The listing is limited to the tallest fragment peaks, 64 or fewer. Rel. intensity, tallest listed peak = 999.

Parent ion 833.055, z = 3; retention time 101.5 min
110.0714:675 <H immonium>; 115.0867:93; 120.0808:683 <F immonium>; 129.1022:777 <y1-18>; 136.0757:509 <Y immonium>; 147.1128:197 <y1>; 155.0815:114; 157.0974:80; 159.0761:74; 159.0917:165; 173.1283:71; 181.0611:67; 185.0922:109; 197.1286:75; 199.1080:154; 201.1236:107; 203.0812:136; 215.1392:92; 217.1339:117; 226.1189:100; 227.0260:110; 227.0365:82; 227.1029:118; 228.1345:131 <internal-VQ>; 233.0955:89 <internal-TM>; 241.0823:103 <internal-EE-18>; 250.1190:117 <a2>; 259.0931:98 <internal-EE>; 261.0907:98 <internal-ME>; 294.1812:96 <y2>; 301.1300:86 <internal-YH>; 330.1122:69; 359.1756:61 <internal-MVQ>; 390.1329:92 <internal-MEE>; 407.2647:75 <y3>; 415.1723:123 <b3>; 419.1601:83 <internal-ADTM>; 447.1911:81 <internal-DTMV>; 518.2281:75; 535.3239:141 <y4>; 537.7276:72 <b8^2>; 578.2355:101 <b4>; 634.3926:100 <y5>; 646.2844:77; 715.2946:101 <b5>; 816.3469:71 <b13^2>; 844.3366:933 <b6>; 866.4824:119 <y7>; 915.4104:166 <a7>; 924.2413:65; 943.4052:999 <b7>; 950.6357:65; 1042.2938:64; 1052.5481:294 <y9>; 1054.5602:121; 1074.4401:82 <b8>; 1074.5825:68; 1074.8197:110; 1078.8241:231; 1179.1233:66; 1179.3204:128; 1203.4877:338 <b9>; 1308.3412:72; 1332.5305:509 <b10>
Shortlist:
1. NYHYHEVMEEIADTMVQIFK, confident, 99%
PTMs: none
Monoisotopic mass: 2496.1454 Da
Cleavages seen: 15 of 19
Protein: Aspartate--tRNA ligase, cytoplasmic (DARS1, P14868)
Taxon: Homo sapiens
Observed mass: 2496.143 Da
Order taken from the database: N1-H3, A12-D13, T14-M15

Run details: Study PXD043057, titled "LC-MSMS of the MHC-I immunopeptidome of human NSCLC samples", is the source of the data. The origin of the sample is Homo sapiens. Experimental condition: material: lung tumor tissue; clinical group: non-small cell lung carcinoma; extract: MHC class I immunoprecipitation (W6/32), eluted peptides. The workflow contained no protease digestion step. MS/MS acquired on orbitrap.